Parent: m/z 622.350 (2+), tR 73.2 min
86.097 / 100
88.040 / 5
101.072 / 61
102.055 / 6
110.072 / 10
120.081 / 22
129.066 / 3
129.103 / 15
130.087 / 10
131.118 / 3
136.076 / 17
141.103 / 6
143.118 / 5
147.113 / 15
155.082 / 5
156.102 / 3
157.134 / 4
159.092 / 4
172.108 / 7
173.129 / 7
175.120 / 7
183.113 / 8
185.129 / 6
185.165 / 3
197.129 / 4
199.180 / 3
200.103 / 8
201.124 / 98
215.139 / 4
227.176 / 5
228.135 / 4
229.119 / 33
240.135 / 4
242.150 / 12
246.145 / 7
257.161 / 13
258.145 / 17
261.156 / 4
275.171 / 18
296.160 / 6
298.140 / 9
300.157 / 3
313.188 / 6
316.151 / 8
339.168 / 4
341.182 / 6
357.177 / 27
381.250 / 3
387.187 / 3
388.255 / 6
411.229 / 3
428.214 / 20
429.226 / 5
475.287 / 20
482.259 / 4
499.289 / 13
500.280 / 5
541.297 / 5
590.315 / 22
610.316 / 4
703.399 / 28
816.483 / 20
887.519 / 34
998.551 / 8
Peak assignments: 86.097 -> Imm-L/I | 88.040 -> a1 | 101.072 -> Imm-Q | 129.103 -> y1-H2O | 130.087 -> y1-NH3 | 147.113 -> y1 | 157.134 -> int AL-CO | 172.108 -> int QA-CO | 185.129 -> int AL | 199.180 -> int LL-CO | 200.103 -> int QA | 201.124 -> a2 | 227.176 -> int LL | 229.119 -> b2 | 242.150 -> int LQ | 257.161 -> y2-H2O | 258.145 -> y2-NH3 | 275.171 -> y2 | 298.140 -> int LDS-H2O | 313.188 -> int LQA | 316.151 -> int LDS | 339.168 -> b3-H2O | 357.177 -> b3 | 388.255 -> y3 | 428.214 -> b4 | 475.287 -> y4 | 499.289 -> y9-H2O²⁺ | 541.297 -> b5 | 590.315 -> y5 | 703.399 -> y6 | 816.483 -> y7 | 887.519 -> y8 | 998.551 -> y9-NH3
Proposed sequence: DLQALLDSIQK
Estimated probability: 99%
Modified residues: none
Elemental formula: C54H94N14O19
Calculated monoisotopic mass: 1242.6820 Da
Precursor neutral mass: 1242.685 Da

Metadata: Proteolysis was carried out with trypsin. Spectra were acquired by HCD fragmentation.